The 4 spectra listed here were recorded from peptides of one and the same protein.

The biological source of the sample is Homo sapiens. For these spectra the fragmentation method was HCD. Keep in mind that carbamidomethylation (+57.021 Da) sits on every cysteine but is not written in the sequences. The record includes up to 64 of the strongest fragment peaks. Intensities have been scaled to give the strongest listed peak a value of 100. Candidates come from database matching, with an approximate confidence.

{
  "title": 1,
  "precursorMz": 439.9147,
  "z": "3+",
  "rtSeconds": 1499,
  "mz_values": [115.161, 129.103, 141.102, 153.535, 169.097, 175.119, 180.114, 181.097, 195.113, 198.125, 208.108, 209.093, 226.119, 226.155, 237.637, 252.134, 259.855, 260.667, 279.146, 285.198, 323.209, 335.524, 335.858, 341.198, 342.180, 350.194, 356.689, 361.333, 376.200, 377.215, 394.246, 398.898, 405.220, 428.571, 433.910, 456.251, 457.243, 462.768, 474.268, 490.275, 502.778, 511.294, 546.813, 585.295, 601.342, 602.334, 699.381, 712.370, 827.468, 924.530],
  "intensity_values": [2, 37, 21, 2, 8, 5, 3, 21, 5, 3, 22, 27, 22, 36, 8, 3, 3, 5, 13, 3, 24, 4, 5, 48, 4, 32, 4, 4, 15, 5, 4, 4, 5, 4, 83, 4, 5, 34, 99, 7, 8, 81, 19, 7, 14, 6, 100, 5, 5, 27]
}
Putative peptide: QPAPPKPQPTTR [99%]
Peak assignments:
141.102 int PA-CO
169.097 int PA
175.119 y1
195.113 int PP
198.125 a2
208.108 b2-H2O
209.093 b2-NH3
226.119 b2
226.155 int PK
237.637 y4 2+
279.146 b3-H2O
323.209 int PPK
341.198 y9 3+
350.194 y6 2+
376.200 b4-H2O
377.215 y3
394.246 int APPK
433.910 precursor-H2O 3+
457.243 y4-NH3
462.768 y8 2+
474.268 y4
502.778 y9-NH3 2+
511.294 y9 2+
546.813 y10 2+
585.295 y5-NH3
601.342 b6-H2O
699.381 y6
827.468 y7
924.530 y8

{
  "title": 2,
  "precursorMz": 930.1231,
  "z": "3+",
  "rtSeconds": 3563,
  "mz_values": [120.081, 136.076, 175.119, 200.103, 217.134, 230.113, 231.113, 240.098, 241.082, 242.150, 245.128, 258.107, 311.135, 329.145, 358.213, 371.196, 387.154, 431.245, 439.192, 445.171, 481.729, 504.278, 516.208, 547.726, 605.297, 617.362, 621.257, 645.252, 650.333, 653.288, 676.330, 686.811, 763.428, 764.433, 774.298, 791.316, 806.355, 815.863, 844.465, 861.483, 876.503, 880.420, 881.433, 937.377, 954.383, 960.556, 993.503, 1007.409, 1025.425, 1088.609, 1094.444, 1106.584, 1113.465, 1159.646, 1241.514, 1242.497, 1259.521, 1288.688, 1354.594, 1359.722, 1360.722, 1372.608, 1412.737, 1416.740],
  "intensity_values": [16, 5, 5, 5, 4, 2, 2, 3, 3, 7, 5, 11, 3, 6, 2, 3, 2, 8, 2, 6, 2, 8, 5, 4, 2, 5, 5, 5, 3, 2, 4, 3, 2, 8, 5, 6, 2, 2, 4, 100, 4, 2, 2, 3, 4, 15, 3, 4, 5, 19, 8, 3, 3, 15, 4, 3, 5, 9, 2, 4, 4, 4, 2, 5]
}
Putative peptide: QFEGAEEYASFLQEAQVPFLSLER [90%]; or QEFGAEEYASFLQEAQVPFLSLER [10%]
Peak assignments (first sequence):
120.081 immonium F
136.076 immonium Y
175.119 y1
200.103 int AQ
217.134 int PF-CO
230.113 int QE-CO
240.098 int QE-H2O
242.150 int LQ
245.128 int PF
258.107 int QE
311.135 int QEA-H2O
329.145 int QEA
358.213 int PFL
431.245 y7 2+
445.171 b4-NH3
504.278 y4
516.208 b5-NH3
617.362 y5
645.252 b6-NH3
764.433 y6
774.298 b7-NH3
791.316 b7
861.483 y7
954.383 b8
960.556 y8
1007.409 b9-H2O
1025.425 b9
1088.609 y9
1094.444 b10-H2O
1159.646 y10
1241.514 b11-H2O
1242.497 b11-NH3
1259.521 b11
1288.688 y11
1354.594 b12-H2O
1372.608 b12
1416.740 y12

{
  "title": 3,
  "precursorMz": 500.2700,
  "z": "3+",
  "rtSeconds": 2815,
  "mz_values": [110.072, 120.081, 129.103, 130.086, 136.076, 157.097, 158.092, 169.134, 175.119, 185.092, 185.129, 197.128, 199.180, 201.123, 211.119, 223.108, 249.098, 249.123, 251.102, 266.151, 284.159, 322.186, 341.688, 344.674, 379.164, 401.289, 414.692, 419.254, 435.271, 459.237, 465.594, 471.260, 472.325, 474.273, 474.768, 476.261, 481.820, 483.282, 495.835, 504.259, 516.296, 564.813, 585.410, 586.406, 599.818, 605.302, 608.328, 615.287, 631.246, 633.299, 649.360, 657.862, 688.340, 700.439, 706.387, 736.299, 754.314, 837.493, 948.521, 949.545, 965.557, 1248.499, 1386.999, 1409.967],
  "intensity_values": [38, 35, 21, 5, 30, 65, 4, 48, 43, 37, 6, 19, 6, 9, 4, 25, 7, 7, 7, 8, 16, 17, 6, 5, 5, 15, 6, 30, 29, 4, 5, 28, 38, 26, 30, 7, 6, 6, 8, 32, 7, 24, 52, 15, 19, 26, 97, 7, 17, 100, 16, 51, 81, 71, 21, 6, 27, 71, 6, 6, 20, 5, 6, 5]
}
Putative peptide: SPVSYQHDLALLR [90%]
Peak assignments:
110.072 immonium H
136.076 immonium Y
157.097 a2
158.092 y1-NH3
169.134 int PV-CO
175.119 y1
185.092 b2
185.129 int LA
197.128 int PV
223.108 int SY-CO
251.102 int SY
266.151 b3-H2O
284.159 b3
379.164 int SYQ
401.289 y3
419.254 y7 2+
471.260 y12 3+
472.325 y4
474.273 y8-H2O 2+
474.768 y8-NH3 2+
483.282 y8 2+
564.813 y9 2+
585.410 y5
599.818 y10-NH3 2+
608.328 y10 2+
657.862 y11 2+
700.439 y6
706.387 y12 2+
837.493 y7
948.521 y8-NH3
965.557 y8

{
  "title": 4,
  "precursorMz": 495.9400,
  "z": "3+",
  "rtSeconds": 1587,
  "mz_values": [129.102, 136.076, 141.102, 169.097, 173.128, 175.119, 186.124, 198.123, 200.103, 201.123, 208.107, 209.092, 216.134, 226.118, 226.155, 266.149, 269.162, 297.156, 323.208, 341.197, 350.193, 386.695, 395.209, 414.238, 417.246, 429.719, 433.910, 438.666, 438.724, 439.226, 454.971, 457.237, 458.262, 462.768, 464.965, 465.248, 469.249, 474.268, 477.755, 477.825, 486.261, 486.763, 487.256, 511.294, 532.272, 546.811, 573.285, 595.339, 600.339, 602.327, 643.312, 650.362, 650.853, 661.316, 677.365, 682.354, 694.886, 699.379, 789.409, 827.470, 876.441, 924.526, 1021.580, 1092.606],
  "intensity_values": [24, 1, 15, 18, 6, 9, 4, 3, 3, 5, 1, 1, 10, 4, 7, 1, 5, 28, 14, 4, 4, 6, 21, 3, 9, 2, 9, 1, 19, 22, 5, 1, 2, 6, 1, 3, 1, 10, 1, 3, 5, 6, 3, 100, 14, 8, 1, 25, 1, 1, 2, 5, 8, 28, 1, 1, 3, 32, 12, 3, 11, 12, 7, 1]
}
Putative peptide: PAQPAPPKPQPTTR [90%]
Peak assignments:
141.102 a2
169.097 b2
175.119 y1
198.123 int QP-CO
200.103 int AQ
226.118 int QP
226.155 int PK
266.149 int PAP
269.162 a3
297.156 b3
323.208 int PPK
350.193 y6 2+
414.238 y7 2+
457.237 y4-NH3
462.768 y8 2+
465.248 b5
474.268 y4
511.294 y9 2+
546.811 y10 2+
595.339 y11 2+
602.327 y5
650.362 y12-H2O 2+
650.853 y12-NH3 2+
682.354 y6-NH3
694.886 y13 2+
699.379 y6
827.470 y7
924.526 y8
1021.580 y9

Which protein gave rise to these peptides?
Coagulation factor XII (F12, P00748).

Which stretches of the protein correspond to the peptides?
PAQPAPPKPQPTTR (317-330), QPAPPKPQPTTR (319-330), SPVSYQHDLALLR (454-466), QFEGAEEYASFLQEAQVPFLSLER (508-531).

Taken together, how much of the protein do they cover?
51 out of 615 residues (8%).